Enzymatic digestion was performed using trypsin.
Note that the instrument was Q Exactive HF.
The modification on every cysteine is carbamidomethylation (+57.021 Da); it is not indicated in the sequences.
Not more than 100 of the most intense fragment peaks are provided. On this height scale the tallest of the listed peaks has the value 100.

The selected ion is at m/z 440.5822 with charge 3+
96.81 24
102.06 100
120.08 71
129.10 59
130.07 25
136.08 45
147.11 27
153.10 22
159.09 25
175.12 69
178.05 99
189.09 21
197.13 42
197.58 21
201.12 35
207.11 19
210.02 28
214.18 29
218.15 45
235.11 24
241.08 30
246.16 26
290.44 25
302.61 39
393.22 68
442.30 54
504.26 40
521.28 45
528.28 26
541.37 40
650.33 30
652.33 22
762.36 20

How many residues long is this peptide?
Number of residues: 11.

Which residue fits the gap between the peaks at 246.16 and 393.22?
The observed gap, 147.06, agrees with the residue mass of phenylalanine (F), 147.07.

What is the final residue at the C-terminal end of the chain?
R = arginine.

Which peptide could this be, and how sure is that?
KISLVEEQFAR
Confidence in the match: 0.99

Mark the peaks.
y1 (175.12), y2 (246.16), y3 (393.22), y4 (521.28), y5 (650.33), b4 (442.30), b5 (541.37), y4-NH3 (504.26), immonium E (102.06), immonium F (120.08)

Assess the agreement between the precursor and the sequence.
Since the calculated m/z is 440.5821, the error works out to +0.2 ppm.

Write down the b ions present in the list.
b4 and b5.